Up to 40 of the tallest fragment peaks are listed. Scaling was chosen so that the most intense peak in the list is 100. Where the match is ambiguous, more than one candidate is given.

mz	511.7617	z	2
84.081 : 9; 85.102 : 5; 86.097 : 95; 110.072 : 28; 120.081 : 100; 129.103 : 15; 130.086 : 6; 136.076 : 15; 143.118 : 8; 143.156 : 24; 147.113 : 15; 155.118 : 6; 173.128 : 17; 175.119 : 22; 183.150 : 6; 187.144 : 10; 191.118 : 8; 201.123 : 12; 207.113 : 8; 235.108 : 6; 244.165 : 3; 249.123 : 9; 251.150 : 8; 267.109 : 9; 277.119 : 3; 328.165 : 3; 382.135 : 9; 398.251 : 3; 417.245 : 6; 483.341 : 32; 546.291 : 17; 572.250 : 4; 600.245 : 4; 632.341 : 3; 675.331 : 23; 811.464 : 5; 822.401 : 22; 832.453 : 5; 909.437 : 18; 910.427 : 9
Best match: LSFEEIER
Match probability: 0.99
Mods: none
Error: +0.8 ppm
Intensity explained: 58%
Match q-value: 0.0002
Measured neutral mass: 1021.509 Da
Order taken from the database: I6-E7
Peak identities: 120.081 -> immonium F, 86.097 -> immonium L/I, 675.331 -> y5+, 175.119 -> y1+, 822.401 -> y6+, 909.437 -> y7+, 546.291 -> y4+, 173.128 -> a2+, 201.123 -> b2+, 249.123 -> internal FE-CO, 207.113 -> internal SF-CO, 417.245 -> y3+, 235.108 -> internal SF, 277.119 -> internal FE

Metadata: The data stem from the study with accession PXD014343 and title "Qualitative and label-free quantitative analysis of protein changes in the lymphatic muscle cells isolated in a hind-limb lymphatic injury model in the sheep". The origin of the sample is Ovis aries. Sample details: material: primary lymphatic muscle cells (cultured); medium: DMEM high glucose with 10% fetal bovine serum; pooling: cells pooled from three sheep by leg of origin. For digestion, trypsin was used. Data acquired on Q Exactive.